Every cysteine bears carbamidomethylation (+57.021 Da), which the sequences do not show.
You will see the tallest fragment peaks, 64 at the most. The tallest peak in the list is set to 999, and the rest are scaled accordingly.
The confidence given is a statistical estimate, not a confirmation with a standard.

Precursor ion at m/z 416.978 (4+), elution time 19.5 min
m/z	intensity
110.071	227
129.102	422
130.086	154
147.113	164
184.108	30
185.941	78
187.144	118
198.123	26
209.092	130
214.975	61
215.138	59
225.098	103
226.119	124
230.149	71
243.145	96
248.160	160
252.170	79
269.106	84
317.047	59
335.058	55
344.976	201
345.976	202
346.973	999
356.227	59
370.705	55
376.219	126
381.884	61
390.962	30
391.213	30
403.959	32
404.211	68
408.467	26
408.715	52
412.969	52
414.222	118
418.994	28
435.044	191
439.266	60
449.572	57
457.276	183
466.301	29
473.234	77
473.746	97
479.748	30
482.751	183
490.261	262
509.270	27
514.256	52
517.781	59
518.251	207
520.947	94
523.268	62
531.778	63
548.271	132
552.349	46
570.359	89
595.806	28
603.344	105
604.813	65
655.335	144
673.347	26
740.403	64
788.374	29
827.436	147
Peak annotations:
147.113  y1 +K
248.160  y2 +T
376.219  y4 +GA
490.261  y5 +N
603.344  y6 +I
740.403  y7 +H
370.705  y7++
827.436  y8 +S
414.222  y8++
482.751  y9++ +H
548.271  y10++ +M
604.813  y11++ +I
655.335  y12++ +T
243.145  b2 +NK
356.227  b3 +L
457.276  b4 +T
570.359  b5 +I
531.778  b9++
449.572  b12+++ +ING
129.102  y1-H2O
130.086  y1-NH3
230.149  y2-H2O
473.234  y5-NH3
473.746  y9-H2O++
595.806  y11-H2O++
226.119  b2-NH3
439.266  b4-H2O
552.349  b5-H2O
523.268  b9-NH3++
187.144  int(LT-CO)
215.138  int(LT)
225.098  int(HS)
269.106  int(MH)
110.071  imm H
Candidates, best first:
  NKLTIMHSHINGATK: 0.99
Modifications: none; Chemical formula: C71H121N23O21S; Monoisotopic mass: 1663.8828 Da; Bonds covered: 13 of 14; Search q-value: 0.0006

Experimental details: The proteins were cleaved with trypsin. Measured on Orbitrap Fusion Lumos (HCD).